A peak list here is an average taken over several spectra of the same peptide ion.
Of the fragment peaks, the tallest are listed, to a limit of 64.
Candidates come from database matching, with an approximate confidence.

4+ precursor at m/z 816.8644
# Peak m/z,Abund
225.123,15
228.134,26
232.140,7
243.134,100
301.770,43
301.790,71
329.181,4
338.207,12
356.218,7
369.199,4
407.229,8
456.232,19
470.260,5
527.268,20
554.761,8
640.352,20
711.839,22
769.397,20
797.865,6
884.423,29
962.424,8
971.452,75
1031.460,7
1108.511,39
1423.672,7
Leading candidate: EILNTDSMHYHGSNAGN(deam)GGTVHSDEIASHGR
Probability correct: 0.95
Competing matches: none
Modifications: deamidation on N17 | Monoisotopic mass: 3263.4286 Da | Explained intensity: 77% | Backbone bonds with an ion: 15 of 30
Annotation: 243.134 [b2]; 971.452 [y9]; 1108.511 [y10]; 884.423 [y8]; 228.134 [int LN]; 711.839 [y14²⁺]; 769.397 [y7]; 527.268 [y5]; 640.352 [y6]; 456.232 [y4]; 225.123 [b2-H2O]; 338.207 [b3-H2O]; 554.761 [y10²⁺]; 962.424 [y20²⁺]; 356.218 [b3]; 232.140 [y2]; 797.865 [y16²⁺]; 470.260 [b4]; 329.181 [int LNT]; 369.199 [y3]

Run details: The sample was taken from Escherichia coli. Method used for fragmentation: HCD.